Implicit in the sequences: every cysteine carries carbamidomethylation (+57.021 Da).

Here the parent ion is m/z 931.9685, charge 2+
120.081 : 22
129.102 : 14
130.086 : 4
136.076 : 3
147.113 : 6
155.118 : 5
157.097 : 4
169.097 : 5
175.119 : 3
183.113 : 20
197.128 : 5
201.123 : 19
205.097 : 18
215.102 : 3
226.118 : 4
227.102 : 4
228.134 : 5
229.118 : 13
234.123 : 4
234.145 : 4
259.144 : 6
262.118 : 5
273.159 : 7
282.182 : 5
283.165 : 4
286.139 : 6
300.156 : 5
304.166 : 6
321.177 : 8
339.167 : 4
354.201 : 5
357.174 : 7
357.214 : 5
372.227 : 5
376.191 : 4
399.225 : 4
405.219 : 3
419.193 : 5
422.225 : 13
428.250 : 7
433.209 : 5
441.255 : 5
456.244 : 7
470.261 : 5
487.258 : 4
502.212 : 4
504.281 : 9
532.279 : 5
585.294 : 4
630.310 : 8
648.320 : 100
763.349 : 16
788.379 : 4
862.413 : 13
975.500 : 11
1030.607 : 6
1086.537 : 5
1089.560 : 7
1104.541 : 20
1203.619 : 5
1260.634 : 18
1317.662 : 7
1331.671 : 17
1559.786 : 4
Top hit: FGVN[Deamidated]LAGVEIVDPETSSK
Probability correct: 99%
Close rivals: none found
Mods: deamidation on N4
Molecular formula: C82H131N19O30
Error: -4.5 ppm
Share of listed intensity explained: 70%
Bonds covered: 15 of 17
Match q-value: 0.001
Neutral mass: 1861.922 Da
Assignments:
120.081 : 22 imm. F
129.102 : 14 y1-H2O
130.086 : 4 y1-NH3
136.076 : 3 none
147.113 : 6 y1
155.118 : 5 none
157.097 : 4 internal-GV
169.097 : 5 none
175.119 : 3 none
183.113 : 20 none
197.128 : 5 none
201.123 : 19 internal-N[Deamidated]L-CO
205.097 : 18 b2
215.102 : 3 internal-VN[Deamidated]
226.118 : 4 none
227.102 : 4 internal-PE
228.134 : 5 internal-AGV
229.118 : 13 internal-N[Deamidated]L
234.123 : 4 none
234.145 : 4 y2
259.144 : 6 none
262.118 : 5 none
273.159 : 7 none
282.182 : 5 none
283.165 : 4 none
286.139 : 6 internal-GVE
300.156 : 5 internal-N[Deamidated]LA
304.166 : 6 b3
321.177 : 8 y3
339.167 : 4 none
354.201 : 5 none
357.174 : 7 none
357.214 : 5 none
372.227 : 5 none
376.191 : 4 none
399.225 : 4 internal-VN[Deamidated]LA
405.219 : 3 none
419.193 : 5 b4
422.225 : 13 y4
428.250 : 7 none
433.209 : 5 none
441.255 : 5 none
456.244 : 7 none
470.261 : 5 none
487.258 : 4 none
502.212 : 4 internal-PETSS
504.281 : 9 a5
532.279 : 5 b5
585.294 : 4 none
630.310 : 8 y6-H2O
648.320 : 100 y6
763.349 : 16 y7
788.379 : 4 none
862.413 : 13 y8
975.500 : 11 y9
1030.607 : 6 none
1086.537 : 5 y10-H2O
1089.560 : 7 none
1104.541 : 20 y10
1203.619 : 5 y11
1260.634 : 18 y12
1317.662 : 7 none
1331.671 : 17 y13
1559.786 : 4 y15

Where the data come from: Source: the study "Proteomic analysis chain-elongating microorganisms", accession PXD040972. A chain-elongating enrichment culture dominated by Clostridium kluyveri was grown in batch bioreactors with ethanol as the only substrate (or with added acetate or butyrate) to test whether the catabolic stoichiometry shifts, for example to direct ethanol-to-hexanoate conversion. Whole-cell shotgun proteomics compared biomass from the inoculum with samples taken at the start of later metabolic phases of the ethanol-only batch, each injected in technical replicate. Experimental condition: organism: Clostridium kluyveri-dominated enrichment culture; material: cell pellet; medium: mineral medium. The peptides result from digestion with trypsin. The fragmentation method was HCD, and the measurements were made on Q Exactive.